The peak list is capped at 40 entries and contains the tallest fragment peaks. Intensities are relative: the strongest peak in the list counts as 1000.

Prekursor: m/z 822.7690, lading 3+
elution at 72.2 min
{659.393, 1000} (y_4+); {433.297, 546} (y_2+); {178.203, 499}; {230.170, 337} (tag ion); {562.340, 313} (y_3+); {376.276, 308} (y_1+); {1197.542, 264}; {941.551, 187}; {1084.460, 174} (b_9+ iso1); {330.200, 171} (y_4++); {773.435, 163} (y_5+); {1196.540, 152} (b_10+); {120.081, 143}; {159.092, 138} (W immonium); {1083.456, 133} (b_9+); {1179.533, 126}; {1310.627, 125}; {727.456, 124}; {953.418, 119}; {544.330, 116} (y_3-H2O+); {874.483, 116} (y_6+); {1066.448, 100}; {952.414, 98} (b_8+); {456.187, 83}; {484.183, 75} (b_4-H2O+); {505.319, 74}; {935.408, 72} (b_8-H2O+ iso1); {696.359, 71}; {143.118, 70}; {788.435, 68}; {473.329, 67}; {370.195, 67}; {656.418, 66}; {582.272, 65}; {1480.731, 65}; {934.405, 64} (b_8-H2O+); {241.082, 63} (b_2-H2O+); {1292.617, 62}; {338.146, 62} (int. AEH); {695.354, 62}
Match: EEGWLAEHMLILGITNPEGK[TMT6plex]
Certainty: probable
Molecular formula: C108[13C]4H177N26[15N]O33S
Precursor mass error: +1.0 ppm
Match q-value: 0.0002
From protein: Phosphoenolpyruvate carboxykinase, cytosolic [GTP] (Pck1, Q9Z2V4)

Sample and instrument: The sample was sourced from Mus musculus. Sample details: run type: fraction series; material: liver; genotype: Hlcs floxed; time: 24 h fasted; tmt mix: eGFP-injected control and iCre-injected Hlcs liver knockout; fraction: 3. Proteins were proteolysed with trypsin. The instrument in this experiment was Orbitrap Fusion Lumos; ions were fragmented by HCD.